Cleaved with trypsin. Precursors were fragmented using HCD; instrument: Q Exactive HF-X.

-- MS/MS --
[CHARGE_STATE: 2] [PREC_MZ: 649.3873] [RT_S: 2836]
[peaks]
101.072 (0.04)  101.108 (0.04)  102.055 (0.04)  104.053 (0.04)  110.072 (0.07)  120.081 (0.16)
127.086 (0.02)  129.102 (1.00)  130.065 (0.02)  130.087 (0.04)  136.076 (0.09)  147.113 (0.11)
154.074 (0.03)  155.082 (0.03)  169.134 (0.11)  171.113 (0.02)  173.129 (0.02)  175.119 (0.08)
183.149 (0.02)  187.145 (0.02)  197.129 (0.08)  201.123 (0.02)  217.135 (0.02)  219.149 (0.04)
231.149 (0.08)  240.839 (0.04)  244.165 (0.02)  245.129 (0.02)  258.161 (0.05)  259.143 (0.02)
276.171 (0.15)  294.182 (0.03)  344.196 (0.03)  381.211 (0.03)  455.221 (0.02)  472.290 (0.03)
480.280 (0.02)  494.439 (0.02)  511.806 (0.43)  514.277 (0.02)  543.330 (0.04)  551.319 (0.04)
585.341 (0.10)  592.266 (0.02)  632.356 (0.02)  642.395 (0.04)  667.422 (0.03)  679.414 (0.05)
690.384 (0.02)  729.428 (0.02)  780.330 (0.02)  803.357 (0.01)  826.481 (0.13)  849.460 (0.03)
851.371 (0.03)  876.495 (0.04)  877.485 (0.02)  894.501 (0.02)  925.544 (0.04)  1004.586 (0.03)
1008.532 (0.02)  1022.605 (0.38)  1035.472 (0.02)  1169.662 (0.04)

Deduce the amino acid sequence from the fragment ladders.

Given a precursor m/z of 649.3873 and a charge of 2+, the neutral mass equals 1296.760 Da.

y series, C-terminal residue first, counted from water plus a proton (19.018):
y1 147.113: +128.095 = K
y2 294.182: +147.069 = F
y3 381.211: +87.029 = S
y4 480.280: +99.069 = V
y5 551.319: +71.039 = A
y6 679.414: +128.095 = K
y7 826.481: +147.067 = F
y8 925.544: +99.063 = V
y9 1022.605: +97.061 = P
y10 1169.662: +147.057 = F
From the final y ion to the whole peptide (MH+): 128.11 = K

b ladder from the N-terminus, baseline proton = 1.007:
b2 276.171: +275.164 = a gap consistent with F + K
b4 472.290: +196.119 = a gap consistent with P + V
b? 1004.586: +532.296 = an open gap
The last b ion falls 275.17 short of MH+ minus water, which corresponds to a gap consistent with F + K

matched_peptide = KFPVFKAVSFK; calculated_mass = 1296.759 Da.

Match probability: 99%
Peak identities: {"a1": 101.108, "imm(F)": 120.081, "y1-H2O": 129.102, "y1-NH3": 130.087, "y1": 147.113, "PV-CO internal": 169.134, "AV internal": 171.113, "PV internal": 197.129, "FP-CO internal": 217.135, "FP internal": 245.129, "b2-H2O": 258.161, "b2-NH3": 259.143, "b2": 276.171, "y2": 294.182, "FPV internal": 344.196, "y3": 381.211, "b4": 472.290, "y4": 480.280, "y9^2+": 511.806, "PVFKA internal": 543.330, "y5": 551.319, "y10^2+": 585.341, "PVFKAV internal": 642.395, "y6": 679.414, "y7": 826.481, "y8": 925.544, "b9": 1004.586, "y9": 1022.605, "y10": 1169.662}